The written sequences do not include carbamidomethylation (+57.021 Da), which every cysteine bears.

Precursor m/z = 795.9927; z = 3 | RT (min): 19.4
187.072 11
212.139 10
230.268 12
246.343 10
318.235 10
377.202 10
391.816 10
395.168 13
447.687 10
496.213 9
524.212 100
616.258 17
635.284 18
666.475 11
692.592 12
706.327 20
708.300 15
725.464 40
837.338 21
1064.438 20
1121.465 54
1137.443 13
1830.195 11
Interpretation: HADAEPSEGGGEQGGDDAAEETEK (90%)
Chemical formula: C93H140N28O46; Theoretical neutral mass: 2384.9476 Da; Precursor mass error: +3.6 ppm; Bonds covered: 11 of 23; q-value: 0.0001; Source protein: Uncharacterized protein (TGGT1_314480, S7W2A2); Residues: 638-661; Order not fixed by the main ion series: H1-A4, P6-S7, G10-E12, G15-A18, T22-K24
Assigned peaks:
187.07 int AD
377.20 y3
395.17 b4
447.69 b9^2
496.21 a5
524.21 b5
616.26 y12-H2O^2
635.28 y5
706.33 y6
708.30 b7
837.34 b8
1064.44 y10
1121.47 y11
1137.44 b12

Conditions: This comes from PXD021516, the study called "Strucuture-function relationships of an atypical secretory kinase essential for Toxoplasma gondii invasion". Source organism: Toxoplasma gondii GT1. Toxoplasma gondii tachyzoites with the rhoptry kinase RON13 knocked down were compared with parental parasites. RON4 was immunoprecipitated and analysed by mass spectrometry to study the RON complex. The study aims to show how RON13 affects phosphorylation and invasion. Enzyme: trypsin. Acquired on Q Exactive Plus.